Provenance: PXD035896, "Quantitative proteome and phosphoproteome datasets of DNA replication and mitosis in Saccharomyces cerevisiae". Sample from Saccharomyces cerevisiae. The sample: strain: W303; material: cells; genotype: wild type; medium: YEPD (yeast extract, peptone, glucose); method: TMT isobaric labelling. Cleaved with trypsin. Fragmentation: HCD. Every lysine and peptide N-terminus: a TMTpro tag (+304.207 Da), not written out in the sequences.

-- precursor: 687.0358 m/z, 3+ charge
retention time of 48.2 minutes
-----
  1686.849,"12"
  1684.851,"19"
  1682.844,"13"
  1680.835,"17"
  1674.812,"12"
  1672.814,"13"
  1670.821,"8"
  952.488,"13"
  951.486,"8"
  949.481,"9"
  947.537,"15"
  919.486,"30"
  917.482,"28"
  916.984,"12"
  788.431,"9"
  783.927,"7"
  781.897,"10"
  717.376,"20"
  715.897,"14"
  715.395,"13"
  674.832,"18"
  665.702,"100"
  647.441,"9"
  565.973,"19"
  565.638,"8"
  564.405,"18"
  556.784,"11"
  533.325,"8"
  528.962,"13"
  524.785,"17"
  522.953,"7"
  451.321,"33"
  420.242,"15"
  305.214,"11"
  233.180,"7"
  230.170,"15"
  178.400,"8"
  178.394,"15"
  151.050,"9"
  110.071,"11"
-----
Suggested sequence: DILSVDYTDIM[Oxidation]K with a sodium ion in place of a proton (+21.982 Da) (unlocalised)
Certainty: uncertain, 40%
Could also be: none of these (uncertain, 60%)
Precursor neutral mass: 2058.086 Da
Annotated peaks: 665.702 is p-CH4SO+++ | 451.321 is y1+ | 524.785 is y6-CH4SO++ | 420.242 is b1+ | 947.537 is b6+ | 305.214 is whole tag | 556.784 is y6++ | 647.441 is y3-CH4SO+ | 533.325 is b2+